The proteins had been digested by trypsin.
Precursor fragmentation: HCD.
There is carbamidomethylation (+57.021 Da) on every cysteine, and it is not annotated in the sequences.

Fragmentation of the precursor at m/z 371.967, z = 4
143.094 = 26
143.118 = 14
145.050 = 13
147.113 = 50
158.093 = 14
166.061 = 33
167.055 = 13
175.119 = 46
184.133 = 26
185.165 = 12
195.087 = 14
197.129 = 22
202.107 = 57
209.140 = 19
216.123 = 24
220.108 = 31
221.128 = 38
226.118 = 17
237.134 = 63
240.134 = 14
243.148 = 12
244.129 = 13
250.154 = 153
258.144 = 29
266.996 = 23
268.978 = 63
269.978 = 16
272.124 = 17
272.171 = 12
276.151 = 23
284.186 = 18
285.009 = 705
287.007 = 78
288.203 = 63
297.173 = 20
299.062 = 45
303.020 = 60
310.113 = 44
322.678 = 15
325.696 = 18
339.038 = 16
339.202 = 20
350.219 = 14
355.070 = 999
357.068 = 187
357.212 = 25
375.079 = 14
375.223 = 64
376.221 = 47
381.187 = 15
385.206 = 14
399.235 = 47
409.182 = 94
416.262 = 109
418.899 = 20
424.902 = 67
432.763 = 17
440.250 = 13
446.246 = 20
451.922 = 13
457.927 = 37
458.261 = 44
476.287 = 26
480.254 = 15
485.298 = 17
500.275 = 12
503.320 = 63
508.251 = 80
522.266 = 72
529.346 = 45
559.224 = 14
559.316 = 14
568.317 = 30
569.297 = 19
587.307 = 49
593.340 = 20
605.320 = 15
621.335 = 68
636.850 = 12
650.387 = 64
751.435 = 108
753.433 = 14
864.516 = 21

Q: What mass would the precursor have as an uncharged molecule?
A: 1483.839 Da, which is the difference m/z − 1.00728 multiplied by 4.

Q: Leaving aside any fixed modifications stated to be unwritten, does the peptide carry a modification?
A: No.

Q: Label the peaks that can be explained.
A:
y1	147.11
y2	276.15
y3	375.22
y4	503.32
y5	650.39
y5^2+	325.70
y6	751.44
y6^2+	376.22
y7	864.52
y7^2+	432.76
y10^2+	568.32
y11^2+	636.85
y11^3+	424.90
y12^3+	457.93
b3	350.22
b5	522.27
b6	621.34
y2-H2O	258.14
y3-H2O	357.21
y10-H2O^2+	559.32
a2	185.17
a6	593.34
y12^3+ iso1	458.26

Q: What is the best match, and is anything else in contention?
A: IVHGDVLTFKVEK
Confidence: very strong

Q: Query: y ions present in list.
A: y1, y2, y3, y4, y5, y6, y7, y10, y11 and y12.

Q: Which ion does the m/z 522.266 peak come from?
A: mz=522.266; ion=b5; description=the first 5 residues (IVHGD), charge 1+

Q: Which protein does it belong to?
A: Dimethyladenosine transferase 1, mitochondrial (TFB1M, Q8WVM0), residues 107 to 119.

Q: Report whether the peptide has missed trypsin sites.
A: Uncut after K10; total 1.